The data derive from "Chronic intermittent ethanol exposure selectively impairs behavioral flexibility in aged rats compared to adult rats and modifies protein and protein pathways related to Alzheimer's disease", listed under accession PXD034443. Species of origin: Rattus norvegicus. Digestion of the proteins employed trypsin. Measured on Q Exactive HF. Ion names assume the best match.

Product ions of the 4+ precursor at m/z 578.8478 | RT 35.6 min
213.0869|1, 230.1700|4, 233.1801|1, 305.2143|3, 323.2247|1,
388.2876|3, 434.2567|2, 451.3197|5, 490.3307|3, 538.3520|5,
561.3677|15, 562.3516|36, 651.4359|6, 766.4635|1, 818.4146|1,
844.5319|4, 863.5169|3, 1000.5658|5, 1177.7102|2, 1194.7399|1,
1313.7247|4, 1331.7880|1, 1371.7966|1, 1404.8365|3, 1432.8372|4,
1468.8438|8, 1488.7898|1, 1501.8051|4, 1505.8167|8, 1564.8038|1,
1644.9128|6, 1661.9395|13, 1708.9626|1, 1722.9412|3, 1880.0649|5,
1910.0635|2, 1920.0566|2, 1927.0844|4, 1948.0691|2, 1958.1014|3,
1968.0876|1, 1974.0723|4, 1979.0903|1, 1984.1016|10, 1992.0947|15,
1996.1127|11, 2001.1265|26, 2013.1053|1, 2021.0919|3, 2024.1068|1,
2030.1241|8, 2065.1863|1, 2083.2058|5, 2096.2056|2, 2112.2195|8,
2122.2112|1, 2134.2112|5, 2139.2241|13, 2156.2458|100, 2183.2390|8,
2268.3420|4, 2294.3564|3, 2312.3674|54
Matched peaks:
| m/z | ion |
|---|---|
| 451.3197 | y1 +K(tmtpro) |
| 538.3520 | y2 +S |
| 651.4359 | y3 +L |
| 766.4635 | y4 +D |
| 863.5169 | y5 +P |
| 1371.7966 | y10 |
| 1468.8438 | y11 +P |
| 1880.0649 | y15 |
| 490.3307 | b2 +(tmtpro)-KG |
| 844.5319 | b5 +PTR |
| 1194.7399 | b8 +PPR |
| 1661.9395 | b13 |
| 1708.9626 | y13-NH3 |
| 1177.7102 | b8-NH3 |
| 1331.7880 | b10-NH3 |
| 1432.8372 | b11-NH3 |
| 1644.9128 | b13-NH3 |
| 2312.3674 | parent |
| 305.2143 | intact tag |
Best hit: (tmtpro)-KGPTRPPRPGTPDLSK(tmtpro) [75%]; alternatively K(tmtpro)GPTRPPRPGTPDLSK(tmtpro) [10%]
Taxon: Rattus norvegicus